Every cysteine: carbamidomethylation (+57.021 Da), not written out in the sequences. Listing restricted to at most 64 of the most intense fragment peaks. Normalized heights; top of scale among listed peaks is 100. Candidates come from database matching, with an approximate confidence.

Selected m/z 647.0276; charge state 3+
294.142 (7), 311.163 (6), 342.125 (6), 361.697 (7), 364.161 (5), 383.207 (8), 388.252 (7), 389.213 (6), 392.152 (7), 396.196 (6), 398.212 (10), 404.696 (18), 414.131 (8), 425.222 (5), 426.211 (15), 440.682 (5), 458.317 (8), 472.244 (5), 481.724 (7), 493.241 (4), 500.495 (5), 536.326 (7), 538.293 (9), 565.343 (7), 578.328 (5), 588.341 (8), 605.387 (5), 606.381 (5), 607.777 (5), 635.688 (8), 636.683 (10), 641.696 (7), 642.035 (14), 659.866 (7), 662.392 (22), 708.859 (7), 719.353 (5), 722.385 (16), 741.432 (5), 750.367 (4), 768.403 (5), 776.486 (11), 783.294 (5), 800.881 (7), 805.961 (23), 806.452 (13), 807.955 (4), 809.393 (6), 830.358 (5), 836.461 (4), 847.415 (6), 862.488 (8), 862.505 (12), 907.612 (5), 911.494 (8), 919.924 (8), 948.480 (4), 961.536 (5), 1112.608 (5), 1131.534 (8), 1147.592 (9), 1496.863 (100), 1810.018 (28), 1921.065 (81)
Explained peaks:
mz,ion
383.207,int PER
388.252,y7++
404.696,b7-NH3++
425.222,b4-H2O
458.317,y4
588.341,y5-NH3
605.387,y5
662.392,y6
722.385,int PERPLE
768.403,b14-NH3++
805.961,y14++
862.488,y15++
1147.592,b10-NH3
1496.863,y13
Matches:
1) QSLNPERPLELGFALVR - 0.90
Mods: none | Chemical formula: C87H143N25O25 | Calculated mass: 1938.0687 Da | Share of listed intensity explained: 36% | Bonds covered: 7 of 16 | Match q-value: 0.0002 | Observed mass: 1938.061 Da | Residues the ladder does not order: Q1-S2, P5-E10, A14-R17

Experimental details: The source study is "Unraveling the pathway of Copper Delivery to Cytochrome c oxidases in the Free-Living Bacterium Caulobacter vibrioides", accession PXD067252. The sample derives from Caulobacter vibrioides NA1000. Sample conditions: strain: NA1000; material: whole cells. Digestion: trypsin. Instrument = timsTOF Pro.